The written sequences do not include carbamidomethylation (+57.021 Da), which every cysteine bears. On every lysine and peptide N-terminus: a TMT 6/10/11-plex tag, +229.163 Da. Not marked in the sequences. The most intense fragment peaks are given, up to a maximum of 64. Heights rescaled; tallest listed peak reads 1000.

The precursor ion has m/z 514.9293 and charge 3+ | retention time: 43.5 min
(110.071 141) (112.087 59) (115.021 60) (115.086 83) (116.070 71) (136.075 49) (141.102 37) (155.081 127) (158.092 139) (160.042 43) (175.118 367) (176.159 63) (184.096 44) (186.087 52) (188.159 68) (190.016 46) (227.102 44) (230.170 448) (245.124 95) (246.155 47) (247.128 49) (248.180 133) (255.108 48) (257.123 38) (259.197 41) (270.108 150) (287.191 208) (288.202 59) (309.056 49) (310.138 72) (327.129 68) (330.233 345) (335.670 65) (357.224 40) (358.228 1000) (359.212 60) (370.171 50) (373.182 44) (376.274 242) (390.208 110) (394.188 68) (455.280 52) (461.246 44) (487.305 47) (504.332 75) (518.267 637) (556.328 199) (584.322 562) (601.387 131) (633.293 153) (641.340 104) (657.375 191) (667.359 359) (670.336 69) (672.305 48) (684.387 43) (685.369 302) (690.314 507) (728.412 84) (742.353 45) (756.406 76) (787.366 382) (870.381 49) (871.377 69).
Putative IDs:
1. GAPETAPGDGAGASR, 0.99
Modified residues: only the fixed ones
Formula: C60[13C]4H104N19[15N]O24
Precursor error: +1.5 ppm
Bond coverage: 12 of 14
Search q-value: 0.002
Species: Homo sapiens
Observed mass: 1541.766 Da
Termini: one end was not made by the enzyme
Order taken from the database: G12-S14
Fragment annotation:
(110.071 141) [?] (112.087 59) [imm R-NH3] (115.021 60) [?] (115.086 83) [?] (116.070 71) [?] (136.075 49) [?] (141.102 37) [?] (155.081 127) [int PG] (158.092 139) [y1-NH3] (160.042 43) [?] (175.118 367) [y1] (176.159 63) [?] (184.096 44) [?] (186.087 52) [int GAG] (188.159 68) [?] (190.016 46) [?] (227.102 44) [int PE] (230.170 448) [intact tag] (245.124 95) [y2-NH3] (246.155 47) [?] (247.128 49) [?] (248.180 133) [?] (255.108 48) [?] (257.123 38) [int GAGA] (259.197 41) [a1] (270.108 150) [int PGD] (287.191 208) [b1] (288.202 59) [?] (309.056 49) [?] (310.138 72) [?] (327.129 68) [int PGDG] (330.233 345) [a2] (335.670 65) [?] (357.224 40) [?] (358.228 1000) [b2] (359.212 60) [?] (370.171 50) [?] (373.182 44) [y4-NH3] (376.274 242) [?] (390.208 110) [y4] (394.188 68) [y9²⁺] (455.280 52) [b3] (461.246 44) [y5] (487.305 47) [?] (504.332 75) [?] (518.267 637) [y6] (556.328 199) [a4] (584.322 562) [b4] (601.387 131) [?] (633.293 153) [y7] (641.340 104) [?] (657.375 191) [a5] (667.359 359) [b5-H2O] (670.336 69) [?] (672.305 48) [y8-H2O] (684.387 43) [?] (685.369 302) [b5] (690.314 507) [y8] (728.412 84) [a6] (742.353 45) [?] (756.406 76) [b6] (787.366 382) [y9] (870.381 49) [?] (871.377 69) [?].

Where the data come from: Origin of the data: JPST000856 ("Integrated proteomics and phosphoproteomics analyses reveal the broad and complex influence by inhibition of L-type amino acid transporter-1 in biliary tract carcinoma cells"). The sample was sourced from Homo sapiens. Experimental condition: strain: KKU-213; material: biliary tract cancer cells; extract: whole proteome. Proteolysis: trypsin. Data acquired on Q Exactive.